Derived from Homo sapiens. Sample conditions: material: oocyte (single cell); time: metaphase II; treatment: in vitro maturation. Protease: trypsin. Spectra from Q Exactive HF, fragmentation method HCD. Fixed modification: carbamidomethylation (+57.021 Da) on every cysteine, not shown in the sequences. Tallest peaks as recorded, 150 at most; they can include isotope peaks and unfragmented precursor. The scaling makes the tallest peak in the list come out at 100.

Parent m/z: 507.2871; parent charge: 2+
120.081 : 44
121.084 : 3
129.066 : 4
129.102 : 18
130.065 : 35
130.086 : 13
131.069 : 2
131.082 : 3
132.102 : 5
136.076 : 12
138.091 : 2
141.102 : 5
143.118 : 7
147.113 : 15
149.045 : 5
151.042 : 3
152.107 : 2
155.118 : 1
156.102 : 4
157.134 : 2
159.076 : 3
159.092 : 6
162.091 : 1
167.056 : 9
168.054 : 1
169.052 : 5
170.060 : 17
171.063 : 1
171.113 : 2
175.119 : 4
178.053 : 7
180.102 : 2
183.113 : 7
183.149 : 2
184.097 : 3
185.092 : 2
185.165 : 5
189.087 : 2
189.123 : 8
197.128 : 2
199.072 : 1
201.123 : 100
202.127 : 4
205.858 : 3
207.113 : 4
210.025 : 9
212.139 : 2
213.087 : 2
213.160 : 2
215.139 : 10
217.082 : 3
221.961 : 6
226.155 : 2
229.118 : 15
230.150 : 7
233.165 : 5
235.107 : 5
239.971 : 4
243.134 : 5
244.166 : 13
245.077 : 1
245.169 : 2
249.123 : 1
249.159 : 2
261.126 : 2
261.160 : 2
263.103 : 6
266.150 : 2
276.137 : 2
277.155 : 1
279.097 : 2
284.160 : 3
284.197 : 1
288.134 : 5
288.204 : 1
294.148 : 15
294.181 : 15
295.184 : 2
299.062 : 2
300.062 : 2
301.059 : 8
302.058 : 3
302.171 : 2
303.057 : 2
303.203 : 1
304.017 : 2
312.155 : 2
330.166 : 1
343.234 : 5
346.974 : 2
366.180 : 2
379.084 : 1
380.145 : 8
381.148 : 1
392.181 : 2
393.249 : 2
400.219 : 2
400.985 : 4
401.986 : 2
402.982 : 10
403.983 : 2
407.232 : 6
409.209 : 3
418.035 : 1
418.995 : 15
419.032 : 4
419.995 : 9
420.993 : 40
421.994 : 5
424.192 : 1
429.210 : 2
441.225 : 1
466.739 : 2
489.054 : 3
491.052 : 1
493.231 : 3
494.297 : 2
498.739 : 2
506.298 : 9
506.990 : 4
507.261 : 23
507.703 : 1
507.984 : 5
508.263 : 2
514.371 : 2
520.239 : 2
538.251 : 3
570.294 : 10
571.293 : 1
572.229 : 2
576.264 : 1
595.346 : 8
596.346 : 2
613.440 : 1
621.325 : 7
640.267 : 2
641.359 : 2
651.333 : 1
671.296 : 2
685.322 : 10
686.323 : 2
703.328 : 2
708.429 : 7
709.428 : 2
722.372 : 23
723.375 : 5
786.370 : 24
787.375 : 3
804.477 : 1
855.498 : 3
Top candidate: ASFLTTVFK (high)
Modifications: none
Calculated monoisotopic mass: 1012.5593 Da
Matched intensity: 18%
Bonds covered: 7 of 8
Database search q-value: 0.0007
Protein match: NACHT, LRR and PYD domains-containing protein 9 (NLRP9, Q7RTR0)
Residues: 369-377
Organism: Homo sapiens
Precursor neutral mass: 1012.560 Da
Peaks accounted for: 120.081: imm F | 121.084: imm F isotope | 129.102: y1-H2O | 130.086: y1-NH3 | 131.082: a2 | 147.113: y1 | 159.076: b2 | 277.155: y2-NH3 | 288.134: b3-H2O | 294.181: y2 | 295.184: y2 isotope | 393.249: y3 | 494.297: y4 | 595.346: y5 | 596.346: y5 isotope | 621.325: b6 | 708.429: y6 | 709.428: y6 isotope | 855.498: y7